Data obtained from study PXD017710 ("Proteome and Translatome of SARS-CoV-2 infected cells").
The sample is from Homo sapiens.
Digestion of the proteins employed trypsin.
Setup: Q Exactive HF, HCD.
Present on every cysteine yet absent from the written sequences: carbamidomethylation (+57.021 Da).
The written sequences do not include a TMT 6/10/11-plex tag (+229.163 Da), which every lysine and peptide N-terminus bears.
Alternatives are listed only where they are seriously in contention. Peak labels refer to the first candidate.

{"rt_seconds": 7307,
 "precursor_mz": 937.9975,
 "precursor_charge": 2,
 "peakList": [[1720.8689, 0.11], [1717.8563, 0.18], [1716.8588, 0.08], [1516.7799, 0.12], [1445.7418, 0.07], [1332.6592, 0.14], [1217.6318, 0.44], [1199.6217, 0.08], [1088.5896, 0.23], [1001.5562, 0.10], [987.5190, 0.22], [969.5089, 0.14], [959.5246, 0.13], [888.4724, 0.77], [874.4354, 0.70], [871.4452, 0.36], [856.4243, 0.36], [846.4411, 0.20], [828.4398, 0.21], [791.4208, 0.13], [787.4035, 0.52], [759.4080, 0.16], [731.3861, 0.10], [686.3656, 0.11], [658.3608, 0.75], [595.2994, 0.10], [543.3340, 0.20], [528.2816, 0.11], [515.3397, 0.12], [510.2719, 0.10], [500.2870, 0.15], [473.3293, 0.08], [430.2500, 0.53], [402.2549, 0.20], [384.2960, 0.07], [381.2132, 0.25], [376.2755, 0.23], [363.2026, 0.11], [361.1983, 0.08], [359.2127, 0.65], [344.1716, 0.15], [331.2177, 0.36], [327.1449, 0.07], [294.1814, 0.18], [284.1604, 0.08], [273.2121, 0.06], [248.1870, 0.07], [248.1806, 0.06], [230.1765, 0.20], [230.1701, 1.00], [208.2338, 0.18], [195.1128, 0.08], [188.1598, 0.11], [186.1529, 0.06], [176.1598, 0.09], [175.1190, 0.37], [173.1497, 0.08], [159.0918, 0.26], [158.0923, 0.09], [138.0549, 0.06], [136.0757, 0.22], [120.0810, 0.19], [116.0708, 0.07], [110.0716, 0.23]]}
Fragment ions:
* 120.08 = imm(F)
* 158.09 = y1-NH3
* 159.09 = imm(W)
* 175.12 = y1
* 195.11 = int(PP)
* 230.17 = whole tag
* 284.16 = int(PVS)
* 294.18 = int(PPV)
* 331.22 = a1
* 344.17 = y2-NH3
* 359.21 = b1
* 361.20 = y2
* 381.21 = int(PPVS)
* 402.25 = a2
* 430.25 = b2
* 515.34 = a3
* 528.28 = int(PPVSF)
* 543.33 = b3
* 595.30 = y4
* 658.36 = b4
* 759.41 = a5
* 787.40 = b5
* 791.42 = y6
* 846.44 = a6
* 856.42 = b6-H2O
* 871.45 = y7-NH3
* 874.44 = b6
* 888.47 = y7
* 959.52 = a7
* 969.51 = b7-H2O
* 987.52 = b7
* 1001.56 = y8
* 1088.59 = y9
* 1199.62 = y10-H2O
* 1217.63 = y10
* 1332.66 = y11
* 1445.74 = y12
* 1516.78 = y13
Likeliest peptide: EALDESIPPVSFWR
Estimated confidence: firm
Modified residues: only the fixed ones
Formula: C84[13C]4H132N19[15N]O25
Theoretical neutral mass: 1873.9777 Da
Mass error: +1.5 ppm
Intensity explained: 78%
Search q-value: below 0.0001
Organism: Homo sapiens
Neutral mass: 1873.980 Da
Order not fixed by the main ion series: P9-V10, S11-F12